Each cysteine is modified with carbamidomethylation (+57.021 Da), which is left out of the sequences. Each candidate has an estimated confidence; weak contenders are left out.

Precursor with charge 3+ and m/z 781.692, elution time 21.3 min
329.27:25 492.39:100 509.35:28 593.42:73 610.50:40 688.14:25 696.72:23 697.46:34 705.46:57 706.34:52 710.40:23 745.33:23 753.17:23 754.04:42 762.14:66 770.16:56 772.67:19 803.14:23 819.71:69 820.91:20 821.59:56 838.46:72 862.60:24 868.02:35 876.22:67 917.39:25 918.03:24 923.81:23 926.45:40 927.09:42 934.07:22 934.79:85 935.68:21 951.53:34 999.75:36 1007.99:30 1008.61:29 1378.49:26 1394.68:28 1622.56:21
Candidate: KP[Oxidation]GMFFNPEESELDLTYGN[Ammonia-loss]R
Probability: 0.20
Lower-ranked matches: KPGM[Oxidation]FFNPEESELDLTYGN[Ammonia-loss]R, 0.15
Same sequence; the site is what is uncertain.
Fragment ions (top candidate): y3 (329.27), y4 (492.39), y5 (593.42), y7 (821.59), y8 (934.79), b7 (838.46), b13²⁺ (762.14), b14²⁺ (819.71), b15²⁺ (876.22), b16²⁺ (926.45), b17²⁺ (1007.99), b13-H2O²⁺ (753.17)

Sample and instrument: The sample under study is from Homo sapiens. Recorded for this sample: strain: HEK293T; material: Flag-immunopurified G6PD from cells; genotype: G6PD site-specific acetyl-lysine K89; extract: in-gel trypsin digest of G6PD band. Digest: trypsin. The peptide ions were fragmented by CID; the mass spectrometer was LTQ Orbitrap. Fragment m/z values are accurate only to about 0.5.